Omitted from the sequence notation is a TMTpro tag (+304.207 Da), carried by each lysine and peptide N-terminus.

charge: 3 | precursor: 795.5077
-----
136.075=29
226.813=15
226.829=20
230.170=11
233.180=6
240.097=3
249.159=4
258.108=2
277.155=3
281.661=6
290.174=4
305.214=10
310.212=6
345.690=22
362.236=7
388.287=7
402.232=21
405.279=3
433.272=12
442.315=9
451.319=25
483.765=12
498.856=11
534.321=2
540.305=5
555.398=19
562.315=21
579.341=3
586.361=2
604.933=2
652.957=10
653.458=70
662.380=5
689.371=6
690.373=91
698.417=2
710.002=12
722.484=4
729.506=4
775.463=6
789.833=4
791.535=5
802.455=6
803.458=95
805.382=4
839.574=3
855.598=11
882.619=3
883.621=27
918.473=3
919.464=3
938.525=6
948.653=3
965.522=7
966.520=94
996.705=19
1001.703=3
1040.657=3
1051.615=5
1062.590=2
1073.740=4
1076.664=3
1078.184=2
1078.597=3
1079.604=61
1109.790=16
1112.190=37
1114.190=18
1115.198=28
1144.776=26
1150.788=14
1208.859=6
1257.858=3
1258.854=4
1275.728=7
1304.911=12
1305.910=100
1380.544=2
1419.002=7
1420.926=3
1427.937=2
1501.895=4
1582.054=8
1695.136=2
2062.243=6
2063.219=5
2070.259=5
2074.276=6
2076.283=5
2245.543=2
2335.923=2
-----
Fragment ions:
1305.910	y6
803.458	b5
966.520	b6
690.373	b4
653.458	y6 2+
1079.604	b7
136.075	imm(Y)
883.621	y2
451.319	y1
562.315	b3
996.705	y3
555.398	y4 2+
1109.790	y4
710.002	y7 2+
433.272	b2
855.598	int(PVLIK)
498.856	y3 2+
305.214	tag ion
442.315	y2 2+
1582.054	y8
362.236	b1
1419.002	y7
1275.728	b9
938.525	a6
1208.859	y5
775.463	a5
310.212	int(IPV)
1051.615	a7
791.535	y8 2+
662.380	a4
1501.895	b11
789.833	precursor-NH3 3+
249.159	int(IY-CO)
405.279	a2
277.155	int(IY)
240.097	int(EQ-H2O)
1695.136	y9
604.933	y5 2+
534.321	a3
258.108	int(EQ)
Ranking: {"GAEQIYIPVLIKK": "99%"}
Modifications: only the fixed ones; Formula: C94[13C]21H193N19[15N]6O27; Theoretical neutral mass: 2383.5024 Da; Explained intensity: 68%; Precursor neutral mass: 2383.501 Da; Order taken from the database: none

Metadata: The enzyme used for digestion was trypsin. Source instrument: Orbitrap Fusion Lumos.